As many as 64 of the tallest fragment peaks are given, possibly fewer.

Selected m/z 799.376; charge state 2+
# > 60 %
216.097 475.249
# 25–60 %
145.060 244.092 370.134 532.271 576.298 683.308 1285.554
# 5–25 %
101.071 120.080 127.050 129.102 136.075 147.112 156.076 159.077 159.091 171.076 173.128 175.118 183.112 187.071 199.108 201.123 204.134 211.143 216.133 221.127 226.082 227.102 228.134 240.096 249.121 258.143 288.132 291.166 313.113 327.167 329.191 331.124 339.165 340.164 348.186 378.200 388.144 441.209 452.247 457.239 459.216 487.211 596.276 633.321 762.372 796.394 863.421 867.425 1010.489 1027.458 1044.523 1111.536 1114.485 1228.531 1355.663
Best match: [Carbamidomethyl]-DASGVTFTWTPSSGK
Est. probability: 0.60
Other candidates: D[Carbamidomethyl]ASGVTFTWTPSSGK - 0.10
Too few site-determining ions to place the modification firmly.
Neutral mass: 1596.737 Da
Ion assignments, taking the likeliest candidate: 120.080 imm F, 129.102 y1-H2O+, 145.060 a1+, 147.112 y1+, 159.077 int AS, 159.091 imm W, 173.128 int VT-CO, 183.112 int VT-H2O, 199.108 int TP, 201.123 int VT, 204.134 y2+, 216.097 a2+, 221.127 int TF-CO, 226.082 b2-H2O+, 244.092 b2+, 249.121 int TF, 258.143 int GVT, 288.132 int TW, 291.166 y3+, 313.113 b3-H2O+, 331.124 b3+, 370.134 b4-H2O+, 378.200 y4+, 388.144 b4+, 457.239 y5-H2O+, 459.216 a5+, 475.249 y5+, 487.211 b5+, 576.298 y6+, 762.372 y7+, 863.421 y8+, 1010.489 y9+, 1111.536 y10+

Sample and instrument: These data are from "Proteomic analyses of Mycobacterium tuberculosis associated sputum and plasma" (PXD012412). Species in the dataset: Mycobacterium tuberculosis and Homo sapiens. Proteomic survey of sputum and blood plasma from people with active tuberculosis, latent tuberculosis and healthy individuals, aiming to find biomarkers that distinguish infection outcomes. Recorded for this sample: extract: FASP tryptic digest. Protease for the digest: trypsin. Measured on Q Exactive (HCD).